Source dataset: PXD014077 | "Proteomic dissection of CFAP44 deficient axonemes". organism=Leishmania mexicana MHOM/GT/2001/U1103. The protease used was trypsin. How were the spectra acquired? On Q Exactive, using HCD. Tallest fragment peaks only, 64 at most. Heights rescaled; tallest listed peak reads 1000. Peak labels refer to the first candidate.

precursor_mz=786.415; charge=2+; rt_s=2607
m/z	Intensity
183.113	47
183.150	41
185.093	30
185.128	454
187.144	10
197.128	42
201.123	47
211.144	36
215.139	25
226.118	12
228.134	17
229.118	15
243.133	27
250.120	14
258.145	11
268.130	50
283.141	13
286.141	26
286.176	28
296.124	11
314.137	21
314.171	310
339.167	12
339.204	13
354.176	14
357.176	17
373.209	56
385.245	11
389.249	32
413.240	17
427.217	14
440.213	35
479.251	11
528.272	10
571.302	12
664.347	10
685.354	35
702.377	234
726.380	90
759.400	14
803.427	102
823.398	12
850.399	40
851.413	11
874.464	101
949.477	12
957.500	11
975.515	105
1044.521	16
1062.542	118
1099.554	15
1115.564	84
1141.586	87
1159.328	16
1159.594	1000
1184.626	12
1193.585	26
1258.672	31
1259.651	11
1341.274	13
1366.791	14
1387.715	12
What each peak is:
- 389.249: y3
- 702.377: y6
- 803.427: y7
- 874.464: y8
- 975.515: y9
- 1062.542: y10
- 1159.594: y11
- 1258.672: y12
- 1387.715: y13
- 185.128: b2
- 314.171: b3
- 413.240: b4
- 685.354: y6-NH3
- 957.500: y9-H2O
- 479.251: y9-H2O²⁺
- 1044.521: y10-H2O
- 1141.586: y11-H2O
- 571.302: y11-H2O²⁺
- 286.176: a3
- 385.245: a4
- 185.093: internal-PS
- 187.144: internal-IT-CO
- 197.128: internal-VP
- 201.123: internal-EV-CO
- 215.139: internal-IT
- 229.118: internal-EV
- 243.133: internal-LE
- 268.130: internal-PST-H2O
- 286.141: internal-PST
- 296.124: internal-PSE-H2O
- 314.137: internal-PSE
- 357.176: internal-PSTA
- 427.217: internal-PSEI
Match: ALEVPSTATPSEITR, 99%
Modified residues: none | Bonds covered: 9 of 14 | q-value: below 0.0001